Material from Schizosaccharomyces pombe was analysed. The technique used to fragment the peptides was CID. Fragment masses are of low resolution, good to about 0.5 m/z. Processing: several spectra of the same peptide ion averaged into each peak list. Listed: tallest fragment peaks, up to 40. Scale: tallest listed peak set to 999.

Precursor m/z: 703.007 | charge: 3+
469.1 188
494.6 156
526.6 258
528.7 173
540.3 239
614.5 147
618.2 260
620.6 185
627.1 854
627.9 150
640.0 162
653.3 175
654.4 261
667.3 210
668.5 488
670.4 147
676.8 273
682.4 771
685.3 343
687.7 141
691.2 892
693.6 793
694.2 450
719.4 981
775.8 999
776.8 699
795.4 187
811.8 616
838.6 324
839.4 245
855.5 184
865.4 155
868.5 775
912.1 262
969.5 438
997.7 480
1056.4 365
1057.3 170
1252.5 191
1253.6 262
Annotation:
  795.4 y7
  969.5 y9
  1056.4 y10
  528.7 y10^2
  1252.5 y12
  627.1 y12^2
  719.4 y14^2
  775.8 y15^2
  811.8 y16^2
  868.5 y17^2
  912.1 y18^2
  997.7 y20^2
  670.4 b7
  855.5 b9
  526.6 b11^2
  865.4 y8-NH3
  540.3 b6-NH3
  653.3 b7-NH3
  1057.3 y10+i
Potential peptides:
- IGNSNALGQPVSSSSSYSHSK [0.99]
Mods: none | Elemental formula: C87H139N27O34 | Monoisotopic mass: 2105.9978 Da | Organism: Schizosaccharomyces pombe | Residues whose order the peaks leave open: G2-N3, G8-Q9, P10-V11, S15-K21